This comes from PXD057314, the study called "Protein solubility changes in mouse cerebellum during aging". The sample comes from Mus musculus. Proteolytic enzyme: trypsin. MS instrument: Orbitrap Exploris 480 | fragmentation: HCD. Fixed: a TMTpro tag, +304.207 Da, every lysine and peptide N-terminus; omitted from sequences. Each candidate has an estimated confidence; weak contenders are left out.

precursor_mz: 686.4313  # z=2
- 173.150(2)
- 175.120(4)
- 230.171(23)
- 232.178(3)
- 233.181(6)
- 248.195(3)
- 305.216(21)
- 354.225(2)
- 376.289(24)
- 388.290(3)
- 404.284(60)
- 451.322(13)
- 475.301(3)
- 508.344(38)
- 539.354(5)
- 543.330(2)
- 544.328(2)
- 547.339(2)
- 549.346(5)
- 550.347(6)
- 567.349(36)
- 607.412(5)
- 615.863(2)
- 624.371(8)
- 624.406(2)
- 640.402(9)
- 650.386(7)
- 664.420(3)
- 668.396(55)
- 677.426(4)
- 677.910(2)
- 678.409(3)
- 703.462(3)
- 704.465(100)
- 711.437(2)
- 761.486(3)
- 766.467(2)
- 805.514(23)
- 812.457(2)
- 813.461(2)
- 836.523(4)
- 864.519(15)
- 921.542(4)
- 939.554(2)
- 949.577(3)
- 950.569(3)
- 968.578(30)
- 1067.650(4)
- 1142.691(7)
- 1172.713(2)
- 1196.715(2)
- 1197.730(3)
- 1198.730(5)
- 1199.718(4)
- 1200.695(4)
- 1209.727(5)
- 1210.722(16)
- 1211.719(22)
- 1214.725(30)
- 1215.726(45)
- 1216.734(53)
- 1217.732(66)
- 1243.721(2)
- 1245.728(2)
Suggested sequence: VYTPVGK 0.99
PTMs: only the fixed ones
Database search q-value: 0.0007
Taxon: Mus musculus
Precursor neutral mass: 1370.848 Da
Order not shown by the fragments: none
Marked peaks:
305.216,tag ion
376.289,a1
404.284,b1
451.322,y1
508.344,y2
539.354,a2
567.349,b2
607.412,y3
640.402,a3
650.386,b3-H2O
668.396,b3
677.426,prec-H2O++
704.465,y4
805.514,y5
836.523,a5
864.519,b5
921.542,b6
950.569,y6-H2O
968.578,y6